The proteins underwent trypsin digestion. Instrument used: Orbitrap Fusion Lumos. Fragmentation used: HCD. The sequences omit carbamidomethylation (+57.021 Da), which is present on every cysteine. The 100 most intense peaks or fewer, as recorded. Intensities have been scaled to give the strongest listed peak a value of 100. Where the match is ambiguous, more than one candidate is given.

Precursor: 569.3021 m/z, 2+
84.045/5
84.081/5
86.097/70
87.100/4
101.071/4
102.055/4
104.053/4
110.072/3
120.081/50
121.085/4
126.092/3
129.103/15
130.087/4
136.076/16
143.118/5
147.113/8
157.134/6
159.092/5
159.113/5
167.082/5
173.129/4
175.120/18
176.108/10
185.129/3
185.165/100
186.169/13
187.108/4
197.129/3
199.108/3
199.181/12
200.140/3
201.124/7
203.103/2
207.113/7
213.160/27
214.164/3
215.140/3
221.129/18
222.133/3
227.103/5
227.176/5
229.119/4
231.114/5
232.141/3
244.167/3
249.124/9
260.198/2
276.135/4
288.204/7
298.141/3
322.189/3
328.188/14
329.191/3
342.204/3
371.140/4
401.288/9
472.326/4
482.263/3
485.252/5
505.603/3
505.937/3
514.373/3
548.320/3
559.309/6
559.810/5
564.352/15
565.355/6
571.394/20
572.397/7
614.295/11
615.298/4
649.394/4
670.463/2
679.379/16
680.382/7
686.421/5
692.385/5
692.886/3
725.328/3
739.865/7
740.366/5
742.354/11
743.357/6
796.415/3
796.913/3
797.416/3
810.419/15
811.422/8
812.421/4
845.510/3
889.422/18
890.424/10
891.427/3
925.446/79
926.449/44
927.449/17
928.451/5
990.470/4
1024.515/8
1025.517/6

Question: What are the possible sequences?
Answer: LVDMDYILR - 0.99

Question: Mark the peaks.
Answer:
86.097,immonium L/I
87.100,immonium L/I M+1
104.053,immonium M
136.076,immonium Y
175.120,y_1
185.165,a_2
186.169,a_2 M+1
199.181,internal-IL-CO
213.160,b_2
214.164,b_2 M+1
227.176,internal-IL
288.204,y_2
328.188,b_3
329.191,b_3 M+1
401.288,y_3
564.352,y_4
565.355,y_4 M+1
679.379,y_5
680.382,y_5 M+1
810.419,y_6
811.422,y_6 M+1
812.421,y_6 M+2
925.446,y_7
926.449,y_7 M+1
927.449,y_7 M+2
928.451,y_7 M+3
1024.515,y_8
1025.517,y_8 M+1

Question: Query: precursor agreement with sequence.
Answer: Computed m/z 569.3023, giving -0.3 ppm error.

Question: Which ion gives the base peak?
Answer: That peak, m/z 185.165, is a_2: the first 2 residues (LV), charge 1+, minus CO.